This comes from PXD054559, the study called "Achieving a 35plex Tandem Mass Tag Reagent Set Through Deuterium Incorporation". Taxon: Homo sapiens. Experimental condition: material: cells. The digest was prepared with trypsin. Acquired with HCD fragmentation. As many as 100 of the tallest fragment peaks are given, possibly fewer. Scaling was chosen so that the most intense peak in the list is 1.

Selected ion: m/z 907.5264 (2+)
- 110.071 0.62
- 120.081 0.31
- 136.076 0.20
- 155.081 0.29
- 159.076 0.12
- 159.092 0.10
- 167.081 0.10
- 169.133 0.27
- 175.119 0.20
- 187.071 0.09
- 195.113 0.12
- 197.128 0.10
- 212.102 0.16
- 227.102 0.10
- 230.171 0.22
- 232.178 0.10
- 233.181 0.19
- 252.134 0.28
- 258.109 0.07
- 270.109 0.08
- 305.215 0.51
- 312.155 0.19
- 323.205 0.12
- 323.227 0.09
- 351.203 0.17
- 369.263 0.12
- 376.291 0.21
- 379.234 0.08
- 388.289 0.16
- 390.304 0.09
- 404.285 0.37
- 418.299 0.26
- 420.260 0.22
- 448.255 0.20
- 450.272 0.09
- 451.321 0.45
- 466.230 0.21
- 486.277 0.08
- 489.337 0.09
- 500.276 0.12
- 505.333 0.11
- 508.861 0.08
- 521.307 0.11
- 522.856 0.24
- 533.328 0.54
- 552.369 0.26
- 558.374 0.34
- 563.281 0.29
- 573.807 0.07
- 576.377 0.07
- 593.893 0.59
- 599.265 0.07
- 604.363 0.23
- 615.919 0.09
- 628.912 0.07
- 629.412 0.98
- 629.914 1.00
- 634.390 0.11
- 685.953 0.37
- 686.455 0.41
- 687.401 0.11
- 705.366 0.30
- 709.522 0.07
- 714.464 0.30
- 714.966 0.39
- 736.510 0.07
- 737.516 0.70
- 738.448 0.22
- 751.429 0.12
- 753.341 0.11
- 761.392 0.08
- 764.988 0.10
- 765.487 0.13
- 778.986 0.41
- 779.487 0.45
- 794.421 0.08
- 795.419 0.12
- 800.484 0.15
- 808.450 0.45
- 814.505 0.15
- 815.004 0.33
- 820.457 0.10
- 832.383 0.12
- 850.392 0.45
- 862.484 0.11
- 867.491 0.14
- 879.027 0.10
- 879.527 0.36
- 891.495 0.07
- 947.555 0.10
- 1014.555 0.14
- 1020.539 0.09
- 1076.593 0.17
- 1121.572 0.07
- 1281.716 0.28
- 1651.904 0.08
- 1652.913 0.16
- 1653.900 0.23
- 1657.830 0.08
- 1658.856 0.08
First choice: [TMTpro]-VEPGIFEWTK[TMTpro]
Assignment confidence: 0.45
Could also be: [TMTpro]-VEPGLFEWTK[TMTpro], probability 0.45
These differ only by I and L, which have the same mass.
Neutral mass: 1813.038 Da
Ions assigned for the first candidate: F immonium = 120.081 | W immonium = 159.092 | tag ion = 305.215 | a1+ = 376.291 | b1+ = 404.285 | y1+ = 451.321 | a2+ = 505.333 | b2+ = 533.328 | y2+ = 552.369 | b4+ = 687.401 | y3+ = 738.448 | b5+ = 800.484 | y4+ = 867.491 | b6+ = 947.555 | y5+ = 1014.555 | b7+ = 1076.593 | y8+ = 1281.716